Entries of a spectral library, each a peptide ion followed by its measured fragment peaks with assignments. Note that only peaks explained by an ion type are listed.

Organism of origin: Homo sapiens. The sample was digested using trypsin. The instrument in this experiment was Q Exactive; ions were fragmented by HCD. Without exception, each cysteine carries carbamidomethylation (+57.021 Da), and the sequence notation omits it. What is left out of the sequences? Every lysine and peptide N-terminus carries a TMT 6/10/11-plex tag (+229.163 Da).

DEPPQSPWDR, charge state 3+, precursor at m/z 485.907
    102.055|0.06 "immonium E"
    112.087|0.04 "immonium R-NH3"
    157.097|0.05 "SP-CO internal"
    158.092|0.05 "y1-NH3"
    159.092|0.11 "immonium W"
    175.119|0.49 "y1"
    185.092|0.03 "SP internal"
    226.119|0.07 "PQ internal"
    230.170|0.14 "intact tag"
    256.144|0.08 "PW-CO internal"
    273.119|0.03 "y2-NH3"
    284.139|0.08 "PW internal"
    287.142|0.09 "y4++"
    290.145|0.06 "y2"
    302.113|0.02 "WD internal"
    313.151|0.02 "PQS internal"
    323.171|0.03 "PPQ internal"
    345.197|0.41 "b1"
    399.165|0.05 "PWD internal"
    446.245|0.26 "a2"
    456.228|0.14 "b2-H2O"
    459.198|0.04 "y3-NH3"
    474.239|1.00 "b2"
    476.224|0.13 "y3"
    571.292|0.50 "b3"
    573.276|0.27 "y4"
    642.298|0.02 "y5-H2O"
    660.310|0.18 "y5"
    771.343|0.05 "y6-NH3"
    788.369|0.02 "y6"
    885.418|0.02 "y7"
ID confidence: 0.99

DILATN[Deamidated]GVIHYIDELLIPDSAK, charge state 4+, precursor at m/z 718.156
    102.055|0.10 "immonium E"
    110.072|1.00 "immonium H"
    136.076|0.27 "immonium Y"
    185.092|0.17 "PD-CO internal"
    213.087|0.29 "PD internal"
    230.170|0.43 "intact tag"
    273.133|0.05 "HY-CO internal"
    300.118|0.05 "PDS internal"
    301.129|0.09 "HY internal"
    345.197|0.07 "b1"
    364.710|0.09 "y5-H2O++"
    373.715|0.35 "y5++"
    376.275|0.46 "y1"
    414.214|0.04 "IHY internal"
    447.313|0.28 "y2"
    458.280|0.12 "b2"
    529.239|0.08 "HYID internal"
    534.345|0.51 "y3"
    571.364|0.05 "b3"
    632.858|0.38 "b10++"
    642.400|0.13 "b4"
    649.371|0.37 "y4"
    714.389|0.20 "b11++"
    746.422|0.59 "y5"
    770.932|0.11 "b12++"
    828.443|0.24 "b13++"
    858.476|0.04 "b6"
    892.968|0.28 "b14++"
    915.496|0.09 "b7"
    949.509|0.13 "b15++"
    1014.572|0.17 "b8"
    1127.655|0.21 "b9"
ID confidence: 0.98

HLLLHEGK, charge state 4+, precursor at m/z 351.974
    102.055|0.13 "immonium E"
    110.072|1.00 "immonium H"
    184.118|0.07 "b1++"
    199.181|0.05 "LL-CO internal"
    217.152|0.02 "y2++"
    223.156|0.05 "LH-CO internal"
    227.175|0.02 "LL internal"
    230.170|0.61 "intact tag"
    239.114|0.04 "HE-CO internal"
    249.098|0.02 "HE-H2O internal"
    251.150|0.08 "LH internal"
    267.109|0.05 "HE internal"
    339.234|0.10 "a1"
    350.203|0.13 "y4++"
    364.234|0.02 "LLH internal"
    367.229|0.32 "b1"
    376.275|0.22 "y1"
    433.297|0.32 "y2"
    480.313|0.17 "b2"
    544.324|0.03 "y3-H2O"
    562.340|0.16 "y3"
    593.397|0.14 "b3"
    699.401|0.02 "y4"
    706.482|0.04 "b4"
ID confidence: 0.99